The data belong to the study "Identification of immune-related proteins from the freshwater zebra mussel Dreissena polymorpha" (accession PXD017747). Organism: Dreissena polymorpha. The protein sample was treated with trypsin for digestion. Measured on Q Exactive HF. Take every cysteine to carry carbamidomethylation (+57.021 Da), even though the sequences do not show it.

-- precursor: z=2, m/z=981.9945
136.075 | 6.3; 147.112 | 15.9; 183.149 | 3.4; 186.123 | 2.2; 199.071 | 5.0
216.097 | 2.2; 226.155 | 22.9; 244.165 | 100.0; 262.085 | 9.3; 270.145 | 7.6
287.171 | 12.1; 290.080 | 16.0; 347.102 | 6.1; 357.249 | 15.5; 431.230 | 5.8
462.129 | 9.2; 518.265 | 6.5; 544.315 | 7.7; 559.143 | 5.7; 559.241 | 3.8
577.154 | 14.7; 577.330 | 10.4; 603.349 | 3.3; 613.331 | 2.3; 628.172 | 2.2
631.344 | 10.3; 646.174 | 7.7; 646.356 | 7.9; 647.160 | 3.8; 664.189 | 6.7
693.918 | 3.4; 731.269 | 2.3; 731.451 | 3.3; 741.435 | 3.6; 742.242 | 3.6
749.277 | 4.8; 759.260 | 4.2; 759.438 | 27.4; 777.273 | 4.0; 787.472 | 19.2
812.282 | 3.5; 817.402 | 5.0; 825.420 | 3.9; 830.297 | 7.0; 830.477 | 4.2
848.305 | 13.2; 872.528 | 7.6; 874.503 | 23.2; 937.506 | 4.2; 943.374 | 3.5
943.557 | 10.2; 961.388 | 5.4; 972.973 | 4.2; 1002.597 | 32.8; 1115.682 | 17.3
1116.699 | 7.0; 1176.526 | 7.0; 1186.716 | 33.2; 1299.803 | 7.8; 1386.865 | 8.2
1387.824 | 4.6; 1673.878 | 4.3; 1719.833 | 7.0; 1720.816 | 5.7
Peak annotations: y1 +K at 147.112; y2 +P at 244.165; y3 +L at 357.249; y5 +GY at 577.330; y7 +PI at 787.472; y8 +S at 874.503; y9 +K at 1002.597; y10 +I at 1115.682; y11 +A at 1186.716; y12 +I at 1299.803; y13++ +S at 693.918; b2 +CE at 290.080; b3 +G at 347.102; b4 +D at 462.129; b5 +D at 577.154; b6 +S at 664.189; b7 +I at 777.273; b8 +A at 848.305; b9 +I at 961.388; b11 +KS at 1176.526; b16 at 1719.833; y2-H2O at 226.155; b5-H2O at 559.143; b6-H2O at 646.174; b7-H2O at 759.260; b8-H2O at 830.297; b9-H2O at 943.374; a2 at 262.085; a7 at 749.277; int(PIGY) at 431.230; int(PIGYL) at 544.315; imm Y at 136.075
Possible sequences:
- CEGDDSIAIKSPIGYLPK [secure, 99%]
PTMs: only the fixed ones | Molecular formula: C86H139N21O29S | Theoretical neutral mass: 1961.9768 Da | Intensity explained: 71% | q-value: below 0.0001 | Protein's organism: Dreissena polymorpha